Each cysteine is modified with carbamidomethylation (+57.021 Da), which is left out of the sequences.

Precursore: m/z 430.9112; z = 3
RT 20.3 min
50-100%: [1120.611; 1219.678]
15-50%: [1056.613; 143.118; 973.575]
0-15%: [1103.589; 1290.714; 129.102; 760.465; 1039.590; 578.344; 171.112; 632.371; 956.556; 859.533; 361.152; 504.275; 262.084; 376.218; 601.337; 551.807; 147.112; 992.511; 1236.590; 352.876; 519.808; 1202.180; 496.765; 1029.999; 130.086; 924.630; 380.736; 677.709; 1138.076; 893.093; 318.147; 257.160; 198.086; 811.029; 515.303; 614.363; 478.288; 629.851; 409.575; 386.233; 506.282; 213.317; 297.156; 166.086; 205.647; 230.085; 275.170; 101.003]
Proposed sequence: AVM[+15.9949]NVKKQTQK (confident)
Modifications: oxidation on M3 | Molecular formula: C54H99N17O17S | Calculated monoisotopic mass: 1289.7126 Da | Error: -0.6 ppm | From protein: E3 ubiquitin-protein ligase RNF8 (RNF8, O76064) | Protein's organism: Homo sapiens | Order not fixed by the main ion series: none
Marked peaks: y1 = 147.112; y2 = 275.170; y3 = 376.218; y4 = 504.275; y5 = 632.371; y6 = 760.465; y6++ = 380.736; y7 = 859.533; y8 = 973.575; y9 = 1120.611; y10 = 1219.678; b2 = 171.112; b3 = 318.147; y1-H2O = 129.102; y1-NH3 = 130.086; y2-H2O = 257.160; y5-H2O = 614.363; y8-NH3 = 956.556; y8-H2O++ = 478.288; y9-CH4SO = 1056.613; y9-NH3 = 1103.589; y9-H2O++ = 551.807; y10-H2O++ = 601.337; a2 = 143.118; precursor-CH4SO+++ = 409.575; precursor = 1290.714; int(M[+15.9949]N) = 262.084; int(VM[+15.9949]N) = 361.152

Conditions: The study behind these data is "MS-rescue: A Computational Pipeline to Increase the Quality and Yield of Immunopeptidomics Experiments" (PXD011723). In terms of species, the sample is from Homo sapiens. Sample details: strain: Jurkat; material: cells; health: T-cell acute lymphoblastic leukemia; treatment: lysis with sodium deoxycholate; dose: 0.25% (w/v); extract: HLA class I immunoprecipitation (W6/32); fraction: pooled even fractions. There was no protease digestion in this experiment. For these measurements the instrument was Orbitrap Fusion Lumos.